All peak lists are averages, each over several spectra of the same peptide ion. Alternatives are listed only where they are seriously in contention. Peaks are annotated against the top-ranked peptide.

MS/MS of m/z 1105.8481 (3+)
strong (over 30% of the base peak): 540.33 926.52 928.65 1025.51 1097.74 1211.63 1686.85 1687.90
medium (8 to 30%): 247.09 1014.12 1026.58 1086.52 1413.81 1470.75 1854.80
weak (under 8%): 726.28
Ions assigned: 247.09 (b2-H2O), 540.33 (y4), 926.52 (y8), 1025.51 (y9), 1026.58 (y9 iso1), 1211.63 (y11), 1854.80 (y17)
Rank 1: YTILDNGSFTSC(+45.99)LPGSDTWSVVGSEIIHDR - toss-up, 60%

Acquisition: Sample organism: Escherichia coli. The technique used to fragment the peptides was HCD. The fragment scans are low resolution (about ±0.5 m/z).